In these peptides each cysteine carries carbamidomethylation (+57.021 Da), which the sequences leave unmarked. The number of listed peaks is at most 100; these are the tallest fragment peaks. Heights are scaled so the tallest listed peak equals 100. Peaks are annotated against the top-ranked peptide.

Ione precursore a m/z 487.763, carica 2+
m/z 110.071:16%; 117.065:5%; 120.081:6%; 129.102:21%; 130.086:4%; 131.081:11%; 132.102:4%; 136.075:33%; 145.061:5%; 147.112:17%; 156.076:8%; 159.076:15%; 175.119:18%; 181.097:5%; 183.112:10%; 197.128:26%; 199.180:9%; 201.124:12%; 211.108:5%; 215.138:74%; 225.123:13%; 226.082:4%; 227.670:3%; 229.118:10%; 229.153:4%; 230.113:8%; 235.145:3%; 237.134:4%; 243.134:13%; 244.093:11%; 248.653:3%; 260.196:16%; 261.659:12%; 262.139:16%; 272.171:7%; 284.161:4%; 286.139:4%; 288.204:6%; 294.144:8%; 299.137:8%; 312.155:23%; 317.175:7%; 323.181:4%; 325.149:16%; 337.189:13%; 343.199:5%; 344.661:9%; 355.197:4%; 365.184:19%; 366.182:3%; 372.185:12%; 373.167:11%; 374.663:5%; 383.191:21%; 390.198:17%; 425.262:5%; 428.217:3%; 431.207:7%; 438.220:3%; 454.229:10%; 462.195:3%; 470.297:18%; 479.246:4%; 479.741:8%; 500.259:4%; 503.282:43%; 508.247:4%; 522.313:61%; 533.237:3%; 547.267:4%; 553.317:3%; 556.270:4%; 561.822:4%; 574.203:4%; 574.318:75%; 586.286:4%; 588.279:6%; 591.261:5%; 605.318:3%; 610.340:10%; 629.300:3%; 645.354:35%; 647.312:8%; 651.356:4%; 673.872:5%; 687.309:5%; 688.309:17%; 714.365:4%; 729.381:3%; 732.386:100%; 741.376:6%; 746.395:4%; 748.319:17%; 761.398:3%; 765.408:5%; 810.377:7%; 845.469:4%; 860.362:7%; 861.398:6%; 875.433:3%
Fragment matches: 147.112 (y1 +K), 262.139 (y2 +D), 390.198 (y3 +Q), 503.282 (y4 +L), 574.318 (y5 +A), 645.354 (y6 +A), 323.181 (y6(2+)), 732.386 (y7 +S), 845.469 (y8 +L), 243.134 (b2 +EL), 129.102 (y1-H2O), 130.086 (y1-NH3), 372.185 (y3-H2O), 373.167 (y3-NH3), 225.123 (b2-H2O), 312.155 (b3-H2O), 383.191 (b4-H2O), 454.229 (b5-H2O), 215.138 (a2), 479.246 (precursor-NH3(2+)), 131.081 (internal SA-CO), 159.076 (internal SA), 183.112 (internal LS-H2O), 201.124 (internal LS), 230.113 (internal SAA), 244.093 (internal QD), 343.199 (internal LSAA)
Peptide matches:
1) ELSAALQDK	confident
Theoretical neutral mass: 973.5080 Da
Intensity explained: 50%
Bond coverage: 8 of 8
Protein match: Nuclear mitotic apparatus protein 1 (NUMA1, Q14980)
Protein positions: 365-373
Species: Homo sapiens
Measured neutral mass: 973.511 Da

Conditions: Origin (species): Homo sapiens. Conditions of this sample: material: colon biopsy tissue; clinical group: severe ulcerative colitis; treatment: none (no infliximab history). Proteins were proteolysed with trypsin. Data were collected with HCD fragmentation on Orbitrap Exploris 480.